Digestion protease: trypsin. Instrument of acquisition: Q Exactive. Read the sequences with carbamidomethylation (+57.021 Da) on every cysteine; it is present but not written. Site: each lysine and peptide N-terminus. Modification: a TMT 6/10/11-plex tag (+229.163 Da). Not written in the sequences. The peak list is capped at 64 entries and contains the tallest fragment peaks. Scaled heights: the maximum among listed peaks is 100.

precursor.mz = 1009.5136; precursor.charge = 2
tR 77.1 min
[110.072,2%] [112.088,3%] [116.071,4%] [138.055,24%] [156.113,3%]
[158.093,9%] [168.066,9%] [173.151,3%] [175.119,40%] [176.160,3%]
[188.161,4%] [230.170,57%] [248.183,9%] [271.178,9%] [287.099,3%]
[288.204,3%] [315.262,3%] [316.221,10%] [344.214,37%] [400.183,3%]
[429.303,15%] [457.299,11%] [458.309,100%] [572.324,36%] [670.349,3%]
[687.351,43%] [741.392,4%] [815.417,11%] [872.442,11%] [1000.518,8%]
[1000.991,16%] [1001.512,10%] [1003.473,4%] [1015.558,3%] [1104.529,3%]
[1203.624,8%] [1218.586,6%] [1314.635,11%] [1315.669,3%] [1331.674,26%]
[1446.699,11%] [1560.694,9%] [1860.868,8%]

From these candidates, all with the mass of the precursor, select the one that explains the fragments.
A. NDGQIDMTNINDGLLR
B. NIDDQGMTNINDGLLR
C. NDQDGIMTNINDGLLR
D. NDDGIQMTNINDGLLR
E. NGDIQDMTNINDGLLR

Choice B, NIDDQGMTNINDGLLR. How many b and y ions match? 10 for A, 17 for B, 10 for C, 10 for D and 10 for E.

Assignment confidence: confident
Annotation: 458.309 (y4), 230.170 (intact tag), 687.351 (b4), 175.119 (y1), 344.214 (b1), 572.324 (b3), 1331.674 (y12), 1000.991 (prec-NH3++), 429.303 (a2), 815.417 (b5), 457.299 (b2), 1446.699 (y13), 872.442 (b6), 1314.635 (b10-NH3), 316.221 (a1), 271.178 (y2-NH3), 158.093 (y1-NH3), 1560.694 (b12), 1000.518 (prec-H2O++), 1203.624 (y11), 1218.586 (b9), 1003.473 (b7), 1015.558 (y9), 287.099 (int NDG), 1104.529 (b8), 400.183 (int INDG), 670.349 (y6-NH3), 112.088 (Imm-R-NH3), 288.204 (y2)